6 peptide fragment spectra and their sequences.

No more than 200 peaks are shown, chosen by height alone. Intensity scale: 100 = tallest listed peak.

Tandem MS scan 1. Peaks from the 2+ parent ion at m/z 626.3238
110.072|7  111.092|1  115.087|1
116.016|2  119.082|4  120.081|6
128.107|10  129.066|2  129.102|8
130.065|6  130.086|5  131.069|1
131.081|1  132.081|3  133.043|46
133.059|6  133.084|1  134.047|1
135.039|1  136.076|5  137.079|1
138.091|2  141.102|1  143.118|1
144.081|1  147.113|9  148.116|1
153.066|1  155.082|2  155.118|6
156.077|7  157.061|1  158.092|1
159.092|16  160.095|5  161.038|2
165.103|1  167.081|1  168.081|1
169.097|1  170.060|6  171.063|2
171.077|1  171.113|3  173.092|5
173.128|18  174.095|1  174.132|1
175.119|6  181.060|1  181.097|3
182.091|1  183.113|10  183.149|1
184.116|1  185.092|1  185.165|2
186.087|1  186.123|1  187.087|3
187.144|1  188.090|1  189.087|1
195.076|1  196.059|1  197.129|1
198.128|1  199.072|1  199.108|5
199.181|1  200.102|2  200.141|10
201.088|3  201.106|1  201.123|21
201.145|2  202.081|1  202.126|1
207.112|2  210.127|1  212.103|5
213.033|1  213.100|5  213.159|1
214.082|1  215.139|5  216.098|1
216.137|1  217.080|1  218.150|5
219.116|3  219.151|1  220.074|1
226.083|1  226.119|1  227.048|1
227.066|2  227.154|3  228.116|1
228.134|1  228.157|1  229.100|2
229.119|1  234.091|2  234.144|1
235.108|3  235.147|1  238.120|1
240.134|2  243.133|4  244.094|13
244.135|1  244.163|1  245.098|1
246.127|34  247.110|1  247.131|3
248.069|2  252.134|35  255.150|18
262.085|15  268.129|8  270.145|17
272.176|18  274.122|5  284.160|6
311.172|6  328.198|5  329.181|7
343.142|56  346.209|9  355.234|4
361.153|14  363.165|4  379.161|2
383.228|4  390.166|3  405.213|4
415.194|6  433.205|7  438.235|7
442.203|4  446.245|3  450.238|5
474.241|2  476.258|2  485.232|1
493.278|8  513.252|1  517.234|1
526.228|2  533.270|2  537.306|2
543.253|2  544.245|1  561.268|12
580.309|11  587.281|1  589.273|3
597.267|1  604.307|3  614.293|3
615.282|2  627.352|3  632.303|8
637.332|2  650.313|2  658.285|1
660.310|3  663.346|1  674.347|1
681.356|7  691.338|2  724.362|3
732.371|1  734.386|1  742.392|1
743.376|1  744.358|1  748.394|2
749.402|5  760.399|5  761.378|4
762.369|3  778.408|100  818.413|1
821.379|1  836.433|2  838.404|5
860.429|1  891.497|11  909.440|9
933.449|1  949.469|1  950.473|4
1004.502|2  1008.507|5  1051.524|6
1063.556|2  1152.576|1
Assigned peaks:
147.113	y1 +K
218.150	y2 +A
346.209	y3 +Q
493.278	y4 +F
580.309	y5 +S
681.356	y6 +T
778.408	y7 +P
891.497	y8 +I
446.245	y8^2+
1051.524	y9 +C(+57.02)
1152.576	y10 +T
201.123	b2 +VT
361.153	b3 +C(+57.02)
474.241	b4 +I
129.102	y1-18
130.086	y1-17
200.141	y2-18
328.198	y3-18
329.181	y3-17
663.346	y6-18
760.399	y7-18
761.378	y7-17
183.113	b2-18
343.142	b3-18
173.128	a2
363.165	int(SFQ)
433.205	int(PTSF)
561.268	int(PTSFQ)
632.303	int(PTSFQA)
120.081	imm. F
133.043	imm. C(cam)
134.047	imm. C(cam) isotope
148.116	y1 isotope
174.132	a2 isotope
184.116	b2-18 isotope
202.126	b2 isotope
219.151	y2 isotope
Sequence: VTC(+57.02)IPTSFQAK - 0.99

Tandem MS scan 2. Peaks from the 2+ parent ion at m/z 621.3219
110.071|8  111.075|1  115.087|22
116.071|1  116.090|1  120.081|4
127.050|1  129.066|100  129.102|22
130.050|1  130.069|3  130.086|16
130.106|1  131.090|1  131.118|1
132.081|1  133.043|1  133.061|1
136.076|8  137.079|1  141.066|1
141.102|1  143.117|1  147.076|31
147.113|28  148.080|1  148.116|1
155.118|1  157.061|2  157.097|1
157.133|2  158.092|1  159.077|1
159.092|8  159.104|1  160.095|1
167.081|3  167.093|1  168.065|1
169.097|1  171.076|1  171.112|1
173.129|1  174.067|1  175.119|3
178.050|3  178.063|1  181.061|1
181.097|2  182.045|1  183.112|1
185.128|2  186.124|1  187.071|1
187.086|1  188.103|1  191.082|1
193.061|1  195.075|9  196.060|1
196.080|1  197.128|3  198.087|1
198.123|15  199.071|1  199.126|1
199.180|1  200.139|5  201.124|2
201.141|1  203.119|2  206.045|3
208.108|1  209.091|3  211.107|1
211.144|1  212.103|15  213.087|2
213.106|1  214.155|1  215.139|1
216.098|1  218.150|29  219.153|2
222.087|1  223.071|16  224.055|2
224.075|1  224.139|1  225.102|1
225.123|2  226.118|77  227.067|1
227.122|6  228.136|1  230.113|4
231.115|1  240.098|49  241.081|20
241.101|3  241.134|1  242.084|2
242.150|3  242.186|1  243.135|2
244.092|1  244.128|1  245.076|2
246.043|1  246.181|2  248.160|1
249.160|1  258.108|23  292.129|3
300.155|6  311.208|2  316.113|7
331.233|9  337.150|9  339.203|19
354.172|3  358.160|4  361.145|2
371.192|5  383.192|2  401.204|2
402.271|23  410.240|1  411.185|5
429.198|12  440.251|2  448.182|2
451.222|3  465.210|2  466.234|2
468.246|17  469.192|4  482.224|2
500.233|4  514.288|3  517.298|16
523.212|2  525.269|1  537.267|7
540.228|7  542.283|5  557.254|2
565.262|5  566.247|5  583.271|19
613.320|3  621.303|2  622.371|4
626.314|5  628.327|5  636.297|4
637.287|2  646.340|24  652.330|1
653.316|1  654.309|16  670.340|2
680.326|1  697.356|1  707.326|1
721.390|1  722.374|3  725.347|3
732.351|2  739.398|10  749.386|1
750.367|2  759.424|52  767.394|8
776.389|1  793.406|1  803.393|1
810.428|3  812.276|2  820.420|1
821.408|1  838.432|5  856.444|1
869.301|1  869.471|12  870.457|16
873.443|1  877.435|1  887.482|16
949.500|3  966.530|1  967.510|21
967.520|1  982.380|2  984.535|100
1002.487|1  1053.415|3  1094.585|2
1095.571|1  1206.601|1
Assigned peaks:
147.113	y1 +K
218.150	y2 +A
331.233	y3 +L
402.271	y4 +A
517.298	y5 +D
646.340	y6 +E
759.424	y7 +L
887.482	y8 +Q
984.535	y9 +P
258.108	b2 +EQ
725.347	b6
129.102	y1-18
130.086	y1-17
200.139	y2-18
201.124	y2-17
628.327	y6-18
869.471	y8-18
870.457	y8-17
966.530	y9-18
967.510	y9-17
1094.585	y10-18
1095.571	y10-17
240.098	b2-18
241.081	b2-17
337.150	b3-18
465.210	b4-18
230.113	a2
697.356	a6
157.133	int(AL-28)
159.077	int(DA-28)
185.128	int(AL)
187.071	int(DA)
198.123	int(QP-28)
214.155	int(QL-28)
215.139	int(LE-28)
225.123	int(LE-18)
226.118	int(QP)
227.067	int(ED-18)
242.150	int(QL)
243.135	int(LE)
245.076	int(ED)
300.155	int(DAL)
316.113	int(EDA)
339.203	int(PQL)
358.160	int(LED)
371.192	int(QLE)
429.198	int(LEDA)
468.246	int(PQLE)
583.271	int(PQLED)
654.309	int(PQLEDA)
131.090	y1-17 isotope
148.116	y1 isotope
199.126	int(QP-28) isotope
201.141	y2-18 isotope
219.153	y2 isotope
227.122	int(QP) isotope
231.115	a2 isotope
241.101	b2-18 isotope
242.084	b2-17 isotope
Sequence: EQPQLEDALAK - 0.99

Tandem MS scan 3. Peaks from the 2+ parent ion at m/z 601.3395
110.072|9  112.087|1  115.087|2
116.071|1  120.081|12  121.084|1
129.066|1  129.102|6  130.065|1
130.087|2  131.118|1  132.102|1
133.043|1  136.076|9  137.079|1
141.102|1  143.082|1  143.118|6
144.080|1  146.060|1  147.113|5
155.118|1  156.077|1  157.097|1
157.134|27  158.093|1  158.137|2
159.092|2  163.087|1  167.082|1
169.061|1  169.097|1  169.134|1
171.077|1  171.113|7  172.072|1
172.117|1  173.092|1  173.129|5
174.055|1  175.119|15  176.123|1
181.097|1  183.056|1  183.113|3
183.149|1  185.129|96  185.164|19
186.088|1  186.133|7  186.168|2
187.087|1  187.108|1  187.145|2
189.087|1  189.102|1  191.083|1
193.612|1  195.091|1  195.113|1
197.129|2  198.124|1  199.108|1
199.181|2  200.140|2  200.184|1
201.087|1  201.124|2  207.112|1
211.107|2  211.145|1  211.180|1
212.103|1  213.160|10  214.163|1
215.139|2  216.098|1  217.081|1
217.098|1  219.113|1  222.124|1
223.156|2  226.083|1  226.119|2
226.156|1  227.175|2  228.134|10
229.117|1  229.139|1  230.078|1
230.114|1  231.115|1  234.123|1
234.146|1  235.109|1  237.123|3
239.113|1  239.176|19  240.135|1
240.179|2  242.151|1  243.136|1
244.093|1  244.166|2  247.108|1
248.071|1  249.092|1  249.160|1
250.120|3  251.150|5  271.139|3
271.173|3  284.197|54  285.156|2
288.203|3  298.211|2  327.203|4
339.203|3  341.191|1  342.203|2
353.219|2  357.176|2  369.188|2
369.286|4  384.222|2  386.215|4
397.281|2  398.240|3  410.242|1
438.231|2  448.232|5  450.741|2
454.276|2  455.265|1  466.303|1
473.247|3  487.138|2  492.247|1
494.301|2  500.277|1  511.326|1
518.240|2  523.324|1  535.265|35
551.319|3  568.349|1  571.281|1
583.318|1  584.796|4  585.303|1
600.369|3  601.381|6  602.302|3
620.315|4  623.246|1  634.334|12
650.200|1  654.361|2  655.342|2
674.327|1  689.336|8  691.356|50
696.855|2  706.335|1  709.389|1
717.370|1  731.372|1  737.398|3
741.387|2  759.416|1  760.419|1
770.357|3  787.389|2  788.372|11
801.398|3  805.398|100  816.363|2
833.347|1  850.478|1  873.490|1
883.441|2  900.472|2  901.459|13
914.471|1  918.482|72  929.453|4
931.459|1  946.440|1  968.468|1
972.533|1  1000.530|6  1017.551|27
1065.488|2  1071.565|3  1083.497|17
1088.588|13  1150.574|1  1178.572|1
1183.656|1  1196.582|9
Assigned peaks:
175.119	y1 +R
288.203	y2 +L
448.232	y3 +C(+57.02)
535.265	y4 +S
634.334	y5 +V
691.356	y6 +G
805.398	y7 +N
918.482	y8 +L
1017.551	y9 +V
1088.588	y10 +A
185.129	b2 +IA
284.197	b3 +V
397.281	b4 +L
511.326	b5 +N
568.349	b6 +G
914.471	b9 +VSC(+57.02)
158.093	y1-17
271.173	y2-17
518.240	y4-17
674.327	y6-17
787.389	y7-18
788.372	y7-17
900.472	y8-18
901.459	y8-17
450.741	y8-18^2+
1000.530	y9-17
500.277	y9-18^2+
1071.565	y10-17
494.301	b5-17
551.319	b6-17
157.134	a2
369.286	a4
129.102	int(GV-28)
143.118	int(AV-28)
157.097	int(GV)
169.097	int(VS-18)
171.113	int(AV)
172.072	int(NG)
185.164	int(VL-28)
187.108	int(VS)
200.140	int(LN-28)
213.160	int(VL)
228.134	int(LN)
248.071	int(SC(+57.02))
271.139	int(NGV)
285.156	int(LNG)
327.203	int(VLN)
384.222	int(VLNG)
398.240	int(AVLN)
112.087	imm. R-17
133.043	imm. C(cam)
158.137	a2 isotope
172.117	int(AV) isotope
176.123	y1 isotope
186.133	b2 isotope
186.168	int(VL-28) isotope
214.163	int(VL) isotope
229.139	int(LN) isotope
Sequence: IAVLNGVSC(+57.02)LR - 0.99

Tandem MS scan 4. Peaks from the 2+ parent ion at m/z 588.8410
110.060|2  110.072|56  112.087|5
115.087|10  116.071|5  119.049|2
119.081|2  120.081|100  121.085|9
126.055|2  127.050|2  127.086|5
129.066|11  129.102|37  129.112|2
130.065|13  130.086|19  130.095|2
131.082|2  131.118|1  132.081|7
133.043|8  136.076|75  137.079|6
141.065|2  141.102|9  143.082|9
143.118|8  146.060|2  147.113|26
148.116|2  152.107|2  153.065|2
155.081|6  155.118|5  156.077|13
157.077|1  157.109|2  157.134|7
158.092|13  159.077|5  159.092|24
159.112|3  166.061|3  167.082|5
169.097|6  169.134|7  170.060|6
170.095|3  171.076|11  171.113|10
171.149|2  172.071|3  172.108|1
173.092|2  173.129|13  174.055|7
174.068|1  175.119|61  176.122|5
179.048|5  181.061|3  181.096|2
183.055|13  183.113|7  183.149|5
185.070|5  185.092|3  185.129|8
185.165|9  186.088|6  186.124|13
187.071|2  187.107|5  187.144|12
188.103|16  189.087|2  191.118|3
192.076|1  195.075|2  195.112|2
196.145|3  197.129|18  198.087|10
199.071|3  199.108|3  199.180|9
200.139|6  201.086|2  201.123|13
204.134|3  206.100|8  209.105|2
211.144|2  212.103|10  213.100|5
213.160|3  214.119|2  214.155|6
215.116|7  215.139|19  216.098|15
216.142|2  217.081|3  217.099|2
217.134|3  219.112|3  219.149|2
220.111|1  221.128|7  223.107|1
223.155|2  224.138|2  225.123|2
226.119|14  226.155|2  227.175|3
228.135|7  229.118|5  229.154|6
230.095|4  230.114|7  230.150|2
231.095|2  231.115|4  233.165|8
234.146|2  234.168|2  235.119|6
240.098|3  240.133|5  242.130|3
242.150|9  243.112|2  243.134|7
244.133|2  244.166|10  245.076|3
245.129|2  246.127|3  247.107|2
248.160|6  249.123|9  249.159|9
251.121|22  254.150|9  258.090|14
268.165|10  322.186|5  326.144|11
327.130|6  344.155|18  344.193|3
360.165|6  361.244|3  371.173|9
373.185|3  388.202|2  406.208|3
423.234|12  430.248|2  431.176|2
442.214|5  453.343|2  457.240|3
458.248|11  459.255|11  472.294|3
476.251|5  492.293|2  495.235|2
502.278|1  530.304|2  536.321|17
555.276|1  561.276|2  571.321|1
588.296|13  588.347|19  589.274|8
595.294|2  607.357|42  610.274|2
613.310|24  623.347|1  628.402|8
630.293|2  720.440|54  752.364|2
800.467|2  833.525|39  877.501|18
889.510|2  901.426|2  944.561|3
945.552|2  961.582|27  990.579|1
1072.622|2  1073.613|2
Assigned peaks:
175.119	y1 +R
322.186	y2 +F
423.234	y3 +T
536.321	y4 +L
607.357	y5 +A
720.440	y6 +L
833.525	y7 +L
961.582	y8 +Q
216.098	b2 +NT
344.155	b3 +Q
457.240	b4 +L
157.109	y1-18
158.092	y1-17
406.208	y3-17
944.561	y8-17
472.294	y8-18^2+
198.087	b2-18
199.071	b2-17
326.144	b3-18
327.130	b3-17
623.347	b6-18
188.103	a2
112.087	imm. R-17
120.081	imm. F
129.112	imm. R
121.085	imm. F isotope
176.122	y1 isotope
Sequence: NTQLLALTFR - 0.99

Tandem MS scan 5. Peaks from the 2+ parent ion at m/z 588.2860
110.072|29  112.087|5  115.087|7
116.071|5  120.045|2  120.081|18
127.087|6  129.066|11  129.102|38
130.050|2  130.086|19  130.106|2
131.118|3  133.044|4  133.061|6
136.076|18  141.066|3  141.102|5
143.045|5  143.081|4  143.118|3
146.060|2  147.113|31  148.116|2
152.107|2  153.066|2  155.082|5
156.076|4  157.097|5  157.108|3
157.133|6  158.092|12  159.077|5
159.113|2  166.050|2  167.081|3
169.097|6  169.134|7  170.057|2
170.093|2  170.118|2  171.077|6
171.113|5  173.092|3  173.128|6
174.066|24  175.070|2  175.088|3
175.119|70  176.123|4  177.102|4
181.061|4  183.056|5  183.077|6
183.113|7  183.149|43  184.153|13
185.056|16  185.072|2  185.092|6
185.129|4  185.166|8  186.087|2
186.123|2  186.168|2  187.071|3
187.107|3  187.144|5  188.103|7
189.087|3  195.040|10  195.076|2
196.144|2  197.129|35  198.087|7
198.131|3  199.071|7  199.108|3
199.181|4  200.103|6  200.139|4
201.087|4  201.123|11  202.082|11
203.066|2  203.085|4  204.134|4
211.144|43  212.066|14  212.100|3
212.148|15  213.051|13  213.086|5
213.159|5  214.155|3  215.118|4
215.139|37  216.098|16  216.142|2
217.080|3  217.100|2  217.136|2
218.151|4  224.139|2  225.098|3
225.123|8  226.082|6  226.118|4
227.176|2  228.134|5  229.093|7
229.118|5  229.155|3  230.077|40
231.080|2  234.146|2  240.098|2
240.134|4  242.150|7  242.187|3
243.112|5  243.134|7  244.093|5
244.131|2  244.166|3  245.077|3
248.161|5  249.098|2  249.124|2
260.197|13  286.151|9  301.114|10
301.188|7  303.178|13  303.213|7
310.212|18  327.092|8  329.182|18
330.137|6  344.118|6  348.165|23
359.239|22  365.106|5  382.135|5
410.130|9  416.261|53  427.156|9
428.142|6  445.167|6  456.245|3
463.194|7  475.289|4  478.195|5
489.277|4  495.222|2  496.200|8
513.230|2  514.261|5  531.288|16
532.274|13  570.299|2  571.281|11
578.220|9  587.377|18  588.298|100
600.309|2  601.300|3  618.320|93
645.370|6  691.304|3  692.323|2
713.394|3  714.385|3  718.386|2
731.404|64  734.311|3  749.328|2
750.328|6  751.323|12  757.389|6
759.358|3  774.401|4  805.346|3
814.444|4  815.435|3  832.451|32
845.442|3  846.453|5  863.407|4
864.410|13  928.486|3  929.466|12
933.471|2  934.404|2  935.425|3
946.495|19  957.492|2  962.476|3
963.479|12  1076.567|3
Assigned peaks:
175.119	y1 +R
303.178	y2 +Q
416.261	y3 +L
531.288	y4 +D
618.320	y5 +S
731.404	y6 +L
832.451	y7 +T
946.495	y8 +N
230.077	b2 +DN
344.118	b3 +N
445.167	b4 +T
157.108	y1-18
158.092	y1-17
286.151	y2-17
514.261	y4-17
600.309	y5-18
601.300	y5-17
713.394	y6-18
714.385	y6-17
814.444	y7-18
928.486	y8-18
929.466	y8-17
212.066	b2-18
213.051	b2-17
327.092	b3-17
427.156	b4-18
428.142	b4-17
202.082	a2
329.182	int(NTL)
112.087	imm. R-17
176.123	y1 isotope
203.085	a2 isotope
231.080	b2 isotope
Sequence: DNNTLSDLQR - 0.99

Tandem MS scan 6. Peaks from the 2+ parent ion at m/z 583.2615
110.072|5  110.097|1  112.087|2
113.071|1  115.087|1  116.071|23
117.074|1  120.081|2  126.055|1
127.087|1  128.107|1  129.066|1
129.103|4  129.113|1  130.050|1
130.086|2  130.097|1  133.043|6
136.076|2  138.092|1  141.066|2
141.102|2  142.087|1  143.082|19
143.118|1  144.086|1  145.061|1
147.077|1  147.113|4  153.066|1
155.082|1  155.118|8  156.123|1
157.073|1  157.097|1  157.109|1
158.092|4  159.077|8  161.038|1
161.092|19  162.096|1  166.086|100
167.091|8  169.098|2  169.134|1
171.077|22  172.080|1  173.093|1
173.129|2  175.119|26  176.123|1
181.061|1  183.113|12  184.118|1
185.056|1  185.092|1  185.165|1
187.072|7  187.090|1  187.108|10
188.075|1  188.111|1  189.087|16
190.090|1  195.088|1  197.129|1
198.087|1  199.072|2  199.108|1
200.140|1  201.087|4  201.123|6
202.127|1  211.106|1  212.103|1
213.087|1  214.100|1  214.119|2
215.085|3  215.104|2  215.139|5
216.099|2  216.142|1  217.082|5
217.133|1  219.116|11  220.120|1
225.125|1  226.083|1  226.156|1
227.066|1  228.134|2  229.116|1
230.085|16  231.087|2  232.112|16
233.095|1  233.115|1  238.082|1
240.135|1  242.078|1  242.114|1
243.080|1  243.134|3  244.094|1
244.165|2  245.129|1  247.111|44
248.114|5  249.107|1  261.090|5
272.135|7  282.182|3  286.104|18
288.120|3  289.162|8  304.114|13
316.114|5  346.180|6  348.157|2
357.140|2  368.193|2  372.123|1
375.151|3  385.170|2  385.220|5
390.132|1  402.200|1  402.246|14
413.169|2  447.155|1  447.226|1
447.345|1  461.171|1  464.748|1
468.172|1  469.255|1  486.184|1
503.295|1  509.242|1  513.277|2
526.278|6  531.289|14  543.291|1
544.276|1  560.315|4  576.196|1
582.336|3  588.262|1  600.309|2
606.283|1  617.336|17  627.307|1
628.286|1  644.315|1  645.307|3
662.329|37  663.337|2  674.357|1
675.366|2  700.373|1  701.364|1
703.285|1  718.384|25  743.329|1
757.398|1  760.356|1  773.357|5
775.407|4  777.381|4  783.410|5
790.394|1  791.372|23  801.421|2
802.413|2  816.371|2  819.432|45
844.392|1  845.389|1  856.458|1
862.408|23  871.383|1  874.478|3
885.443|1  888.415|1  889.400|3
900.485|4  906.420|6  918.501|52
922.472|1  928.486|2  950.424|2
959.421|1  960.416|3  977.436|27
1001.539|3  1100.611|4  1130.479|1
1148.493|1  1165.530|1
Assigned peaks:
175.119	y1 +R
289.162	y2 +N
402.246	y3 +I
531.289	y4 +E
662.329	y5 +M
791.372	y6 +E
862.408	y7 +A
977.436	y8 +D
189.087	b2 +ST
304.114	b3 +D
375.151	b4 +A
157.109	y1-18
158.092	y1-17
272.135	y2-17
385.220	y3-17
513.277	y4-18
644.315	y5-18
645.307	y5-17
773.357	y6-18
844.392	y7-18
845.389	y7-17
959.421	y8-18
960.416	y8-17
171.077	b2-18
286.104	b3-18
357.140	b4-18
486.184	b5-18
161.092	a2
288.120	int(TDA)
316.114	int(DAE)
372.123	int(EME-18)
390.132	int(EME)
447.155	int(DAEM)
461.171	int(AEME)
112.087	imm. R-17
129.113	imm. R
162.096	a2 isotope
172.080	b2-18 isotope
176.123	y1 isotope
190.090	b2 isotope
663.337	y5 isotope
Sequence: STDAEMEINR - 0.99

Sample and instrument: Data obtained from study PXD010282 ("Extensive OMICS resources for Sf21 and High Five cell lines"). Organisms in this study: Spodoptera frugiperda and Trichoplusia ni. Peptides were produced with trypsin as the protease. The peak lists were processed by MaxQuant, which moves fragments of known charge to their 1+ m/z.